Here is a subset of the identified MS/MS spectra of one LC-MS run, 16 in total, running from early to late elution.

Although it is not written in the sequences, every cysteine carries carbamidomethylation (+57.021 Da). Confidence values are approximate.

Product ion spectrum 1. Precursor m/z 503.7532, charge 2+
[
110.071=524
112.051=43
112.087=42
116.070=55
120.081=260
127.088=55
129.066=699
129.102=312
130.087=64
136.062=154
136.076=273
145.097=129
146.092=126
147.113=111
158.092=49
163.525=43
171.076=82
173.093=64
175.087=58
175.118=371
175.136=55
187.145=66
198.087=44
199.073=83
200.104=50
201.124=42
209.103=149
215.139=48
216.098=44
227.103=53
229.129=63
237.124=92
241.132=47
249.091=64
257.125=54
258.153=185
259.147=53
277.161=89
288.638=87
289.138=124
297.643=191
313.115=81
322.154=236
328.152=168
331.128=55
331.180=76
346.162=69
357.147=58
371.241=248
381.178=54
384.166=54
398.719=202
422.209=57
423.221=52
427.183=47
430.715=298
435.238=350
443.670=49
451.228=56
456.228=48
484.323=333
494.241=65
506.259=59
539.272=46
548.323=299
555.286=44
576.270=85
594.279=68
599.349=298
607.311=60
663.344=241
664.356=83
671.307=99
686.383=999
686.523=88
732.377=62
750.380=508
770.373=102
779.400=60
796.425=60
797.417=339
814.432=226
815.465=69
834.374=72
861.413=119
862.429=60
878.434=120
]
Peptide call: GAQSDLLM[+15.9949]R
Estimated probability: 99%
Explained intensity: 44%
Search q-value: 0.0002
Matched peaks:
m/z 175.118: y1
m/z 322.154: y2
m/z 435.238: y3
m/z 548.323: y4
m/z 663.344: y5
m/z 750.380: y6
m/z 878.434: y7
m/z 129.066: b2
m/z 257.125: b3
m/z 158.092: y1-NH3
m/z 371.241: y3-CH4SO
m/z 484.323: y4-CH4SO
m/z 599.349: y5-CH4SO
m/z 686.383: y6-CH4SO
m/z 732.377: y6-H2O
m/z 861.413: y7-NH3
m/z 430.715: y7-H2O 2+
m/z 229.129: a3
m/z 112.087: immonium R-NH3

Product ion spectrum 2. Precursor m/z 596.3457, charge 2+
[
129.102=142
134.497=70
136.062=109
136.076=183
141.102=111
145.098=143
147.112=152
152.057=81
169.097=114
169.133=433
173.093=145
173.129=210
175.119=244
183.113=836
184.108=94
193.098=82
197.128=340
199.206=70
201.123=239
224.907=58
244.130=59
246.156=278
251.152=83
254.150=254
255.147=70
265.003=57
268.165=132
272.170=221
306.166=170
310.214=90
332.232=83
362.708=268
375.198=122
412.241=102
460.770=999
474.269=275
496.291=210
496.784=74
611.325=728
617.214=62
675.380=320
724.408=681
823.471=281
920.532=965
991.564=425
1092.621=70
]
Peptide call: VTAPVLHVEAR
Estimated probability: 99%
Explained intensity: 85%
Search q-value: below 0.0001
Matched peaks:
m/z 175.119: y1
m/z 246.156: y2
m/z 375.198: y3
m/z 474.269: y4
m/z 611.325: y5
m/z 306.166: y5 2+
m/z 724.408: y6
m/z 362.708: y6 2+
m/z 823.471: y7
m/z 412.241: y7 2+
m/z 920.532: y8
m/z 460.770: y8 2+
m/z 991.564: y9
m/z 496.291: y9 2+
m/z 1092.621: y10
m/z 201.123: b2
m/z 183.113: b2-H2O
m/z 254.150: b3-H2O
m/z 173.129: a2
m/z 141.102: AP-CO internal
m/z 145.098: TA-CO internal
m/z 169.097: AP internal
m/z 169.133: PV-CO internal
m/z 173.093: TA internal
m/z 197.128: PV internal
m/z 251.152: LH internal
m/z 268.165: APV internal
m/z 310.214: PVL internal
m/z 675.380: PVLHVE internal

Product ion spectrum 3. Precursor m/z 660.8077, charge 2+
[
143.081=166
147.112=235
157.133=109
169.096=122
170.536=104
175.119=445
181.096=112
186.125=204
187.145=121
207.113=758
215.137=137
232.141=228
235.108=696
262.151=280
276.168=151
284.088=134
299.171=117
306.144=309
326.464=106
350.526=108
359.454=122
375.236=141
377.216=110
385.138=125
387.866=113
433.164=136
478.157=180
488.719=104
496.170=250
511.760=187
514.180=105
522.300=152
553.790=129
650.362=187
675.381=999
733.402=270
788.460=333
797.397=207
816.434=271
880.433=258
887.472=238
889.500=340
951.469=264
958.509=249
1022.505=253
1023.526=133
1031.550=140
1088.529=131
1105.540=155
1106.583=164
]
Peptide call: YAAAM[+15.9949]M[+15.9949]QFLSR
Estimated probability: 99%
Explained intensity: 38%
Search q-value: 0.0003
Matched peaks:
m/z 175.119: y1
m/z 262.151: y2
m/z 375.236: y3
m/z 522.300: y4
m/z 650.362: y5
m/z 797.397: y6
m/z 235.108: b2
m/z 306.144: b3
m/z 733.402: y6-CH4SO
m/z 880.433: y7-CH4SO
m/z 951.469: y8-CH4SO
m/z 1022.505: y9-CH4SO
m/z 207.113: a2

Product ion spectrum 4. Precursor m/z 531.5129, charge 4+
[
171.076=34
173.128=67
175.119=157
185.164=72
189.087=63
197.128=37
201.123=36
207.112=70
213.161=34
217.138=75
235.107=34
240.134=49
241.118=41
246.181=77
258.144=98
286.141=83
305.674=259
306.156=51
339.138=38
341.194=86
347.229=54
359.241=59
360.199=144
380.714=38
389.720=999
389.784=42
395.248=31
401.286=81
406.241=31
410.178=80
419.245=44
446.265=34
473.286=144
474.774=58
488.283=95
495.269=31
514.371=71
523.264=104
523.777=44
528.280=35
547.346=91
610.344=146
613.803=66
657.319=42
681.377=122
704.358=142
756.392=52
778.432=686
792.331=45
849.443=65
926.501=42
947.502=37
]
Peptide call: GGHSAIVSTSGNEDCHIILR
Estimated probability: 90%
Explained intensity: 14%
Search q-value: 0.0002
Matched peaks:
m/z 175.119: y1
m/z 401.286: y3
m/z 514.371: y4
m/z 406.241: y6 2+
m/z 926.501: y7
m/z 613.803: y10 2+
m/z 657.319: y11 2+
m/z 339.138: b4
m/z 410.178: b5
m/z 523.264: b6
m/z 495.269: a6

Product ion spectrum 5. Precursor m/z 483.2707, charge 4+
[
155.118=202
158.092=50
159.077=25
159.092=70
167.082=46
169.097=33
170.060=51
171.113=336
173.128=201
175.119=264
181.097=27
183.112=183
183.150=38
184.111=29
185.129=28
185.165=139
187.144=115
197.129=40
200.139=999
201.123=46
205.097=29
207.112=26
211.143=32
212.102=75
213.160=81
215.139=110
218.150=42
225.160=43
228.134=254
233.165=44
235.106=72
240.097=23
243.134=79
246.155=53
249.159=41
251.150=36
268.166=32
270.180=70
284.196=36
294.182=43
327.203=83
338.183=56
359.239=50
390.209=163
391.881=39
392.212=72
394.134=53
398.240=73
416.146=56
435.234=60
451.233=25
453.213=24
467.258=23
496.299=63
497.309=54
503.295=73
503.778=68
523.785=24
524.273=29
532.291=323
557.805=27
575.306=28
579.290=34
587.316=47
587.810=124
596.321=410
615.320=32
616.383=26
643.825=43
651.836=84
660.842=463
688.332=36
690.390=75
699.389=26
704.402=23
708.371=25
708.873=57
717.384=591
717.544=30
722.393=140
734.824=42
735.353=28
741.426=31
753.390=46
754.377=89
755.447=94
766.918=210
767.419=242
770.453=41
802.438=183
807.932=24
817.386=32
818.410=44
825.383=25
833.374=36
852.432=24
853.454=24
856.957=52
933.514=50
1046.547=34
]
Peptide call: NIVAVLEQGGARPEHIAR
Estimated probability: 99%
Explained intensity: 63%
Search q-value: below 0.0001
Matched peaks:
m/z 175.119: y1
m/z 246.155: y2
m/z 359.239: y3
m/z 496.299: y4
m/z 722.393: y6
m/z 503.778: y9 2+
m/z 532.291: y10 2+
m/z 596.321: y11 2+
m/z 660.842: y12 2+
m/z 717.384: y13 2+
m/z 766.918: y14 2+
m/z 802.438: y15 2+
m/z 228.134: b2
m/z 327.203: b3
m/z 398.240: b4
m/z 497.309: b5
m/z 158.092: y1-NH3
m/z 1046.547: y10-NH3
m/z 587.316: y11-H2O 2+
m/z 587.810: y11-NH3 2+
m/z 651.836: y12-H2O 2+
m/z 200.139: a2
m/z 171.113: VA internal
m/z 185.129: IA internal
m/z 185.165: IV-CO internal
m/z 213.160: IV internal
m/z 215.139: LE-CO internal
m/z 243.134: LE internal
m/z 251.150: HI internal
m/z 270.180: VAV internal
m/z 284.196: IVA internal
m/z 451.233: EHIA internal
m/z 767.419: y14 2+ iso1

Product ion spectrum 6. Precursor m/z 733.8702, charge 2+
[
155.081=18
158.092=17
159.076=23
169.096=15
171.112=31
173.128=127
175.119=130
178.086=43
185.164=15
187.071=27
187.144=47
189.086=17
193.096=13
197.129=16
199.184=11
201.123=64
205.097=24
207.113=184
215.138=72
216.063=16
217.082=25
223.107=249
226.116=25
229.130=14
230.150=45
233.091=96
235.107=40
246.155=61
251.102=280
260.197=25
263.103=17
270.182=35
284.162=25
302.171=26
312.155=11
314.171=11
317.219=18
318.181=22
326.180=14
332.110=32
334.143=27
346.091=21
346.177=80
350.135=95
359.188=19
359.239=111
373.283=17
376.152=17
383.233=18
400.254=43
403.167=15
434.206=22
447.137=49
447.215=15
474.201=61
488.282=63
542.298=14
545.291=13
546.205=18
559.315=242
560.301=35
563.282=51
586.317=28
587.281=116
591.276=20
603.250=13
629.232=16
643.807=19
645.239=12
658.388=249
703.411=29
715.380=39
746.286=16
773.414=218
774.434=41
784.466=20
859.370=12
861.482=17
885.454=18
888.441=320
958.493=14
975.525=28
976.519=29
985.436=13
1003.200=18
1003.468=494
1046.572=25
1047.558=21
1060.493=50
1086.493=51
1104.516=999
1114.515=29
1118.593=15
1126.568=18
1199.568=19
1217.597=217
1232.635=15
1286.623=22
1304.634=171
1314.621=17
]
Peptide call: SFDAANSAACVIIK
Estimated probability: 90%
Explained intensity: 12%
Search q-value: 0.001
Matched peaks:
m/z 260.197: y2
m/z 373.283: y3
m/z 703.411: y6
m/z 861.482: y8
m/z 975.525: y9
m/z 1046.572: y10
m/z 559.315: y11 2+
m/z 1232.635: y12
m/z 235.107: b2
m/z 350.135: b3
m/z 958.493: y9-NH3
m/z 403.167: b4-H2O
m/z 474.201: b5-H2O
m/z 207.113: a2
Further peaks fit a co-eluting peptide: YSITDDDVAELAR (2+), giving y1 175.119, y2 246.155, b2 251.102, y3 359.239, y4 488.282, y6 658.388, y7 773.414, y8 888.441, y9 1003.468, y10 1104.516, y11 1217.597, y12 1304.634

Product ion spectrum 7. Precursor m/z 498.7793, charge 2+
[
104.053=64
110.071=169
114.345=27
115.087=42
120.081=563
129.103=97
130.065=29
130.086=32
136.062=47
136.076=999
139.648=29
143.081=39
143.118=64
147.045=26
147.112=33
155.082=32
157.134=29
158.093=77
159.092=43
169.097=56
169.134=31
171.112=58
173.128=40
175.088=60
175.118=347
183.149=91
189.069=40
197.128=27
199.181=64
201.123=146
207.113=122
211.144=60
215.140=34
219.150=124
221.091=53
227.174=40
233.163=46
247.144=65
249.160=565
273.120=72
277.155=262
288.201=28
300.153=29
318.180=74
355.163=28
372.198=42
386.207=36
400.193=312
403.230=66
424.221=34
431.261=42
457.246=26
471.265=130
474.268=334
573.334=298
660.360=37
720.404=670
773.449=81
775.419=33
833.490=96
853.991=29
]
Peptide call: YLFVAIDR
Estimated probability: 99%
Explained intensity: 67%
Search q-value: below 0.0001
Matched peaks:
m/z 175.118: y1
m/z 403.230: y3
m/z 474.268: y4
m/z 573.334: y5
m/z 720.404: y6
m/z 833.490: y7
m/z 277.155: b2
m/z 424.221: b3
m/z 158.093: y1-NH3
m/z 273.120: y2-NH3
m/z 386.207: y3-NH3
m/z 457.246: y4-NH3
m/z 249.160: a2
m/z 143.118: VA-CO internal
m/z 171.112: VA internal
m/z 219.150: FV-CO internal
m/z 247.144: FV internal
m/z 300.153: AID internal
m/z 318.180: FVA internal
m/z 120.081: immonium F
m/z 136.076: immonium Y

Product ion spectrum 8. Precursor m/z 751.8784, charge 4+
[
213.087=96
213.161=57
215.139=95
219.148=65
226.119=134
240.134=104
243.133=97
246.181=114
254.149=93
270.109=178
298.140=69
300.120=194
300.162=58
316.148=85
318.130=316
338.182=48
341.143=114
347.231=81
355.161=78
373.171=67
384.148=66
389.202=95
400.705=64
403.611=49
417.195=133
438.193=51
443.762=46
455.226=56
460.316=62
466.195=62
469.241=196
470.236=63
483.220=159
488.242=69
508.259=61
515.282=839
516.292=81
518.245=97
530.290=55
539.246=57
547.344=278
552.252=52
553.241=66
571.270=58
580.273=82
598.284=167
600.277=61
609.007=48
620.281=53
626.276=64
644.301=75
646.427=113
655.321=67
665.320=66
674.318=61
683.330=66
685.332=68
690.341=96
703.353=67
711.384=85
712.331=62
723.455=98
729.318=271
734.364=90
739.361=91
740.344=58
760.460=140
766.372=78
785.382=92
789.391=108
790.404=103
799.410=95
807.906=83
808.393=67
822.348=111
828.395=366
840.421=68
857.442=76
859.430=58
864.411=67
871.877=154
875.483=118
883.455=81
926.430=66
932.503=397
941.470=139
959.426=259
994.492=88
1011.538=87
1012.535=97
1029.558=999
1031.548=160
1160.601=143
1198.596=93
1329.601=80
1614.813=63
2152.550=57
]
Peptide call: TTDVTGSIELPQDKEMVMPGDNVSITVK
Estimated probability: 99%
Explained intensity: 49%
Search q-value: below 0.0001
Matched peaks:
m/z 246.181: y2
m/z 347.231: y3
m/z 460.316: y4
m/z 547.344: y5
m/z 760.460: y7
m/z 875.483: y8
m/z 932.503: y9
m/z 1029.558: y10
m/z 515.282: y10 2+
m/z 1160.601: y11
m/z 994.492: y18 2+
m/z 318.130: b3
m/z 417.195: b4
m/z 518.245: b5
m/z 807.906: b15 2+
m/z 1011.538: y10-H2O
m/z 1012.535: y10-NH3
m/z 300.120: b3-H2O
m/z 734.364: b14-H2O 2+
m/z 864.411: b16-H2O 2+
m/z 389.202: a4
m/z 270.109: PGD internal
m/z 298.140: TDV-H2O internal
m/z 316.148: TDV internal
m/z 341.143: PQD internal
m/z 355.161: DKE-H2O internal
m/z 373.171: DKE internal
m/z 469.241: PQDK internal
m/z 483.220: PGDNV internal
m/z 598.284: PQDKE internal

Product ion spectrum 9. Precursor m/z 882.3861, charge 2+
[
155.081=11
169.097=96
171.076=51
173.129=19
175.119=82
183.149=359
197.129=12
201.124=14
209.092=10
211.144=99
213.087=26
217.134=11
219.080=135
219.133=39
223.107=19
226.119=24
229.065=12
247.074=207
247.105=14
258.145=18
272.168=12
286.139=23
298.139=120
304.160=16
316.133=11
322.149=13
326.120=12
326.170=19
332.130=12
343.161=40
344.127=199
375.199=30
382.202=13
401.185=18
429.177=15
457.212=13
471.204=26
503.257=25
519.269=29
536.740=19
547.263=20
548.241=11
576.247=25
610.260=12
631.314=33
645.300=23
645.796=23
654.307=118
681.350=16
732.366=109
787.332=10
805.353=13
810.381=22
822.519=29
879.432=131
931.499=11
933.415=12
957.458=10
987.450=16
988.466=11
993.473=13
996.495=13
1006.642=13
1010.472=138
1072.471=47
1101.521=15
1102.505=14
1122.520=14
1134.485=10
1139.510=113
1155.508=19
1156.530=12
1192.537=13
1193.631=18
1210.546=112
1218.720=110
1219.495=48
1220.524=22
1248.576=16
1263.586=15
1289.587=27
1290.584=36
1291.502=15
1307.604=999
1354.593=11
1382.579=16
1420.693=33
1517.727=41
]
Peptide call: MTTHPIEFDM[+15.9949]YYSL
Estimated probability: 90%
Explained intensity: 7%
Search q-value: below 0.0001
Matched peaks:
m/z 219.133: y2
m/z 382.202: y3
m/z 471.204: b4
m/z 681.350: b6
m/z 810.381: b7
m/z 957.458: b8
m/z 1072.471: b9
m/z 536.740: b9 2+
m/z 1219.495: b10
m/z 610.260: b10 2+
m/z 1382.579: b11
m/z 201.124: y2-H2O
m/z 316.133: b3-H2O
m/z 1155.508: b10-CH4SO

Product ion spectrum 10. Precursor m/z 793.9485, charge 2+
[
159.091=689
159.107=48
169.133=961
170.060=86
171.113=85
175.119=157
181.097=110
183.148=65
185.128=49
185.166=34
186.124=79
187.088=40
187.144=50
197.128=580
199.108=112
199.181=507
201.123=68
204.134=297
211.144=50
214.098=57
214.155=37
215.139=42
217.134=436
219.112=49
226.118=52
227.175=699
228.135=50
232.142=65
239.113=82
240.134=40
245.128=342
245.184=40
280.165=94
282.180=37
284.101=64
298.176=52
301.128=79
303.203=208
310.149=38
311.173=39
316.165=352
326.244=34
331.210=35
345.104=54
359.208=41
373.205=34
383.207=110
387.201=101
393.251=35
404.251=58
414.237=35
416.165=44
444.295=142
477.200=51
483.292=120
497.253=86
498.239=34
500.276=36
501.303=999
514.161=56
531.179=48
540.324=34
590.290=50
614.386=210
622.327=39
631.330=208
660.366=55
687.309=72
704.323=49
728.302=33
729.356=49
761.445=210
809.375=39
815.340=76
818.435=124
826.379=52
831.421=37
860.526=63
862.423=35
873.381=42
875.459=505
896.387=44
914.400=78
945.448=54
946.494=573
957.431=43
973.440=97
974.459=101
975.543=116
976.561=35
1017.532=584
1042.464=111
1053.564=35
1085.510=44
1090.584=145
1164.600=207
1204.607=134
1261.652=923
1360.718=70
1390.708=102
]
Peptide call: LIVPFAAGGTTDIVGR
Estimated probability: 99%
Explained intensity: 37%
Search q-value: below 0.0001
Matched peaks:
m/z 175.119: y1
m/z 232.142: y2
m/z 331.210: y3
m/z 444.295: y4
m/z 660.366: y6
m/z 818.435: y8
m/z 875.459: y9
m/z 946.494: y10
m/z 1017.532: y11
m/z 1164.600: y12
m/z 1261.652: y13
m/z 631.330: y13 2+
m/z 1360.718: y14
m/z 227.175: b2
m/z 326.244: b3
m/z 622.327: y13-H2O 2+
m/z 199.181: a2
m/z 316.165: PFA internal
m/z 387.201: PFAA internal

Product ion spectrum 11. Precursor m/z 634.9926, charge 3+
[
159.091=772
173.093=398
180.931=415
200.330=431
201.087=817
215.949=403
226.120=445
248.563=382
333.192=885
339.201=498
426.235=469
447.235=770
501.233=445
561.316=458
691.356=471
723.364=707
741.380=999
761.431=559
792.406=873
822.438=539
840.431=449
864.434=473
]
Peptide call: VPQLSESVAEATMLNWK
Estimated probability: 90%
Explained intensity: 72%
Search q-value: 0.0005
Matched peaks:
m/z 333.192: y2
m/z 447.235: y3
m/z 691.356: y5
m/z 792.406: y6
m/z 741.380: b7
m/z 840.431: b8
m/z 723.364: b7-H2O
m/z 822.438: b8-H2O
m/z 173.093: AT internal
m/z 201.087: AE internal
m/z 226.120: PQ internal
m/z 339.201: PQL internal
m/z 426.235: PQLS internal
m/z 159.091: immonium W

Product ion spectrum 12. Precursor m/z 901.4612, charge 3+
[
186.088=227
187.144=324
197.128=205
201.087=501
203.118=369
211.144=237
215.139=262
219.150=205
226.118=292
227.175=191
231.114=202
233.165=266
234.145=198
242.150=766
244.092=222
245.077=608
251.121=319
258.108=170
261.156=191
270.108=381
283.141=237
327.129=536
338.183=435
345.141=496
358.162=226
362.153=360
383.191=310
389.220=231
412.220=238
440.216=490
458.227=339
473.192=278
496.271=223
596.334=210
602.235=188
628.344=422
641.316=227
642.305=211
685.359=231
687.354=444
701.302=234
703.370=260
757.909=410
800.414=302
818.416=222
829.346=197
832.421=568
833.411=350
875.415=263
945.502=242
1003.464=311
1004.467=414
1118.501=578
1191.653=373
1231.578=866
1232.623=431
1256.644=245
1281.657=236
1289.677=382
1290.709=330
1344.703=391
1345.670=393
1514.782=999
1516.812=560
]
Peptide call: GAIFVDELDEVPQGSTVIFSAHGVSK
Estimated probability: 90%
Explained intensity: 18%
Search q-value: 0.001
Matched peaks:
m/z 234.145: y2
m/z 685.359: y7
m/z 832.421: y8
m/z 945.502: y9
m/z 1289.677: y13
m/z 1514.782: y15
m/z 757.909: y15 2+
m/z 242.150: b3
m/z 389.220: b4

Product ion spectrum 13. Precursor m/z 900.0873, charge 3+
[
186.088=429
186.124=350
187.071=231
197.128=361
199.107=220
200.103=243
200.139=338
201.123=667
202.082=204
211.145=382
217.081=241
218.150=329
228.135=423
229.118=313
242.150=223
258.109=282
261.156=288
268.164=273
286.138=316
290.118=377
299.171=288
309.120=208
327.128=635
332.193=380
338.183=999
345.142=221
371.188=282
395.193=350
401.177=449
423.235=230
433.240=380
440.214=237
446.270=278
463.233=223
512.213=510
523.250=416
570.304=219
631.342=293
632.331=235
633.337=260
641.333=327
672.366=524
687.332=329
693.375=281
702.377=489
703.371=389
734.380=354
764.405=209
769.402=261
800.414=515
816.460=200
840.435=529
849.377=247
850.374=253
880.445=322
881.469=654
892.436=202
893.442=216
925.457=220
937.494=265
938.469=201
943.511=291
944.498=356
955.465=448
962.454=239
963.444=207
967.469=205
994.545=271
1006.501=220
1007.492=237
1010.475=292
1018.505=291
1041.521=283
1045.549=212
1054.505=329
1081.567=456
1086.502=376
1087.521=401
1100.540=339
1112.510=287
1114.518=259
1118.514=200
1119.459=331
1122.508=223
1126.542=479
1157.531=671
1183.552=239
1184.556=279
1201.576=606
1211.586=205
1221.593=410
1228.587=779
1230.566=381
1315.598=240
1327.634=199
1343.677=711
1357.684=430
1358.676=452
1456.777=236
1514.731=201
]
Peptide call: AAM[+15.9949]IDTETPPAEQVAAMDAQAFFTR
Estimated probability: 99%
Explained intensity: 17%
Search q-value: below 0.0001
Matched peaks:
m/z 423.235: y3
m/z 570.304: y4
m/z 641.333: y5
m/z 769.402: y6
m/z 840.435: y7
m/z 955.465: y8
m/z 1086.502: y9
m/z 1157.531: y10
m/z 1228.587: y11
m/z 1327.634: y12
m/z 925.457: y17 2+
m/z 290.118: b3
m/z 849.377: b8
m/z 1114.518: b11
m/z 967.469: y18-NH3 2+
m/z 850.374: b8 iso1
Further peaks fit a co-eluting peptide: EWM[+15.9949]DQQGLDMLLGGTNSATGLAMNK (3+), giving y2 261.156, y4 463.233, y6 633.337, y10 1006.501, y13 1221.593

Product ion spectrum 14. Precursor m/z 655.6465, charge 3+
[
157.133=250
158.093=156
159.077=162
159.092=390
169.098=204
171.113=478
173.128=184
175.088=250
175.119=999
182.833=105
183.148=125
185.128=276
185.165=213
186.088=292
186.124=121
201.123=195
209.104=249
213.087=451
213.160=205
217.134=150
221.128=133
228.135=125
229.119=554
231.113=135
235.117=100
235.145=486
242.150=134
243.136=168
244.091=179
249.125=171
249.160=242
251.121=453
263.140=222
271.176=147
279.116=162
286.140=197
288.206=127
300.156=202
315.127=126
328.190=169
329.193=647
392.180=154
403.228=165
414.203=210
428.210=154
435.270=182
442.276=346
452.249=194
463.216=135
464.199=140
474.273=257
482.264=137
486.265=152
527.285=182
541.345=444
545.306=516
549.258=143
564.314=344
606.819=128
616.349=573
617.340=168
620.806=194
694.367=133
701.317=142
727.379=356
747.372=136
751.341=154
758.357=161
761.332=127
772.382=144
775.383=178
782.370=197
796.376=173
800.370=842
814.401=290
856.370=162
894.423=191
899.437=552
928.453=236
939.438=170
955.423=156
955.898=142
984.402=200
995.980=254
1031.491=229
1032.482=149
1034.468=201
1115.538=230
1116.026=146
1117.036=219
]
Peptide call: MFGQLPDFTNSYEFLR
Estimated probability: 99%
Explained intensity: 17%
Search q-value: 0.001
Matched peaks:
m/z 175.119: y1
m/z 288.206: y2
m/z 435.270: y3
m/z 564.314: y4
m/z 727.379: y5
m/z 814.401: y6
m/z 928.453: y7
m/z 279.116: b2
m/z 464.199: b4
m/z 158.093: y1-NH3
m/z 271.176: y2-NH3
m/z 251.121: a2

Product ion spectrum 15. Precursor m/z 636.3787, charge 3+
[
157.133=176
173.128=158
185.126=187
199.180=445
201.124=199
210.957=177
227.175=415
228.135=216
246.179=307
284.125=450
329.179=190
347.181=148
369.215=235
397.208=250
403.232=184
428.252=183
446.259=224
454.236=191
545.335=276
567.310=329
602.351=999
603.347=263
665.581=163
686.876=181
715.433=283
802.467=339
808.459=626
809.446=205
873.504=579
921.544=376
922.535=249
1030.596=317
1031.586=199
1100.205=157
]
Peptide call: ILQPADIGLLASLGVAEVK
Estimated probability: 99%
Explained intensity: 71%
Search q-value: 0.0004
Matched peaks:
m/z 246.179: y2
m/z 446.259: y4
m/z 545.335: y5
m/z 602.351: y6
m/z 715.433: y7
m/z 802.467: y8
m/z 873.504: y9
m/z 227.175: b2
m/z 808.459: b8
m/z 921.544: b9
m/z 428.252: y4-H2O
m/z 199.180: a2
m/z 157.133: LA-CO internal
m/z 173.128: SL-CO internal
m/z 185.126: LA internal
m/z 201.124: SL internal
m/z 228.135: GVA internal
m/z 284.125: PAD internal
m/z 397.208: PADI internal
m/z 567.310: PADIGL internal

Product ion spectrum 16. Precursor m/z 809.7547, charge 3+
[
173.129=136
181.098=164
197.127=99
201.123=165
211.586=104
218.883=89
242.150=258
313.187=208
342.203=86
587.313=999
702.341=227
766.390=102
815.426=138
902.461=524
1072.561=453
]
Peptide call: LQALVEEMAEQLGISIDPDRLS
Estimated probability: 90%
Explained intensity: 82%
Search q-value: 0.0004
Matched peaks:
m/z 587.313: y5
m/z 702.341: y6
m/z 815.426: y7
m/z 902.461: y8
m/z 1072.561: y10
m/z 242.150: b2
m/z 313.187: b3
m/z 201.123: y2-H2O
m/z 342.203: LVE internal

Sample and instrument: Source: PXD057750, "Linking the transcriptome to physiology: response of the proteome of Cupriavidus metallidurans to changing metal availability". Source species: Cupriavidus metallidurans CH34. Experimental condition: medium: Tris-buffered mineral salt medium with sodium gluconate. Cleaved with trypsin. How were the spectra acquired? On Orbitrap Exploris 480, using HCD.